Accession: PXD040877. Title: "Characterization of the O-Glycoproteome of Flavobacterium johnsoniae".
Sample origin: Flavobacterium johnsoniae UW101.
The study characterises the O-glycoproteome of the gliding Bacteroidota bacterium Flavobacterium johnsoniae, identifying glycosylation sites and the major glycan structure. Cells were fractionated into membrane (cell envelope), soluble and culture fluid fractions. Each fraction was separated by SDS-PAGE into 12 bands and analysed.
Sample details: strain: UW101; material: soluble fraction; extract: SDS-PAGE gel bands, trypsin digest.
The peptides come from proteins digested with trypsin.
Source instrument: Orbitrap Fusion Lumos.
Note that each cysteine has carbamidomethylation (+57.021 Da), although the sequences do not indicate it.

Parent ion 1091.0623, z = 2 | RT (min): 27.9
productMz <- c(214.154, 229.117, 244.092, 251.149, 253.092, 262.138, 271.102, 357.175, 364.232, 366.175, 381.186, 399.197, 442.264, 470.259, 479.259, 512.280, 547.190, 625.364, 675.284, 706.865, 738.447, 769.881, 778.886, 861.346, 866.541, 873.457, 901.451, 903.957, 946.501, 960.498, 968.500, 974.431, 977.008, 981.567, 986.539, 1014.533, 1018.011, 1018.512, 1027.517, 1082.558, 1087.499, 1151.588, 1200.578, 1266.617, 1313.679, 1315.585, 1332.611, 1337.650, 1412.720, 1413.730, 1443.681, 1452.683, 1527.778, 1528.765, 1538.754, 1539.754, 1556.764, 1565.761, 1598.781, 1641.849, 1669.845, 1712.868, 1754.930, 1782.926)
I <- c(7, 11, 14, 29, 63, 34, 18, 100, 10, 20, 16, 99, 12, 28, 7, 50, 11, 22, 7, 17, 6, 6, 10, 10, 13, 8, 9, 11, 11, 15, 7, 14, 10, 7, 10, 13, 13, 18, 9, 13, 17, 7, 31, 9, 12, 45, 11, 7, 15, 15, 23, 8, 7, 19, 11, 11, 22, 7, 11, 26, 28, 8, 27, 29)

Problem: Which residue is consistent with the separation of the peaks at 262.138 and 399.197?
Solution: A gap of 137.059 fits histidine (H), residue mass 137.059.

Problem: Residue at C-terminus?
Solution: Lysine (K).

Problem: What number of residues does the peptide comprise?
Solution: Number of residues: 18.

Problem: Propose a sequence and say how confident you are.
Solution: {"IDQIIADCRDDKIILHDK": "99%"}

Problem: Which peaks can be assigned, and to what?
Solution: 357.175 is b3 | 399.197 is y3 | 253.092 is int HD | 512.280 is y4 | 1315.585 is b11 | 262.138 is y2 | 251.149 is int LH | 1782.926 is b15 | 1669.845 is b14 | 470.259 is b4 | 1754.930 is a15 | 1641.849 is a14 | 1443.681 is b12 | 625.364 is y5 | 1556.764 is b13 | 366.175 is int LHD | 1528.765 is a13 | 1018.512 is b17 2+ 13C | 706.865 is y11 2+ | 381.186 is y3-H2O | 1413.730 is y11 13C | 1412.720 is y11 | 960.498 is b16 2+ | 244.092 is int DQ | 1082.558 is precursor-NH3 2+ | 1018.011 is b17 2+ | 866.541 is y7 | 442.264 is a4 | 1539.754 is b13-H2O 13C | 229.117 is b2 | 1538.754 is b13-H2O | 547.190 is int DCRD | 1598.781 is y13 | 364.232 is int ILH | 977.008 is y16 2+ | 778.886 is b13 2+ | 479.259 is int ILHD | 981.567 is y8 | 968.500 is y16-NH3 2+ | 738.447 is y6 | 769.881 is b13-H2O 2+

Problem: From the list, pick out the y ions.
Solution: y2, y3, y4, y5, y6, y7, y8, y11, y13 and y16.